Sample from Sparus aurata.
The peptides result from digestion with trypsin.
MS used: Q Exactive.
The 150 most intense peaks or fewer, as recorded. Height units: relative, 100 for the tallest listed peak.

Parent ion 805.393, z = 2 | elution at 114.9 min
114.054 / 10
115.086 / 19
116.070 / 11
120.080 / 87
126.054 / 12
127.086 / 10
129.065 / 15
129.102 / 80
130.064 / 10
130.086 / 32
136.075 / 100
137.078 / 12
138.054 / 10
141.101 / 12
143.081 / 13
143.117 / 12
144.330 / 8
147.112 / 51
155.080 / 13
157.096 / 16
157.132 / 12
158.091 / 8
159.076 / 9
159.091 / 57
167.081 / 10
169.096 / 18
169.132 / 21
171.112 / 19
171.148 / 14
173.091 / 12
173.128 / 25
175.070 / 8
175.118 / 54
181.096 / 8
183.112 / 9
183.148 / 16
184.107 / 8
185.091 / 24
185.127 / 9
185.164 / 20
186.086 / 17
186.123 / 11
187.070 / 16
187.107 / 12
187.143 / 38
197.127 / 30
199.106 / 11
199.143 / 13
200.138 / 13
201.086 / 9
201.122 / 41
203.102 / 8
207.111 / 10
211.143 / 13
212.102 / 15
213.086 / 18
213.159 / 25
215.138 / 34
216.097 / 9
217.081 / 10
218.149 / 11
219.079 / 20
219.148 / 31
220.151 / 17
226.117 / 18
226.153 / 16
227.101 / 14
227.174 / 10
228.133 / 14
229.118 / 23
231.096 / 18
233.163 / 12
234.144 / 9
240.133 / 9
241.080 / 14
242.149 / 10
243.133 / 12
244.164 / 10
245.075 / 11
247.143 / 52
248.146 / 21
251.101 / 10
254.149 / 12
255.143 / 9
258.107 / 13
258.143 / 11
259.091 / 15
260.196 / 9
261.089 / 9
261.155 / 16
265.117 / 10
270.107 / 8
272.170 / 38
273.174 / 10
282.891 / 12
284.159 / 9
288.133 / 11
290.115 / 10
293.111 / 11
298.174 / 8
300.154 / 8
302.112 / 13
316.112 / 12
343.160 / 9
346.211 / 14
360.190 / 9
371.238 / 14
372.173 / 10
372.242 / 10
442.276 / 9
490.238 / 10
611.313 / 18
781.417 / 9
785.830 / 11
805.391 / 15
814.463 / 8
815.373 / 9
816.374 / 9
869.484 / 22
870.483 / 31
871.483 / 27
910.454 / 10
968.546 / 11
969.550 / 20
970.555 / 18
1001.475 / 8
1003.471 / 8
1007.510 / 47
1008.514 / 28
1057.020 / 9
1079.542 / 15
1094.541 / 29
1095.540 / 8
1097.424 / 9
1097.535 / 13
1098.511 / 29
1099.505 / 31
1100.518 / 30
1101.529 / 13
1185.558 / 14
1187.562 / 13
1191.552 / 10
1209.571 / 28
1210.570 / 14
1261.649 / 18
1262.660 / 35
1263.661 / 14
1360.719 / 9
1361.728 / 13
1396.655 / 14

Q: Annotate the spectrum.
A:
136.075	immonium Y
137.078	immonium Y isotope
158.091	y1-NH3
159.091	immonium W
175.118	y1
187.143	a2
197.127	b2-H2O
215.138	b2
300.154	int. EGI
611.313	y5
781.417	y7
805.391	precursor^2
910.454	y8
1007.510	y9
1008.514	y9 isotope
1094.541	y10
1095.540	y10 isotope
1185.558	b11
1191.552	y11-H2O
1209.571	y11
1210.570	y11 isotope

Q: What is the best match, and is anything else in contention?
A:
1. ITWDSPEGIVSSYR	near certain

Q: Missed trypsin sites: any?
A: No.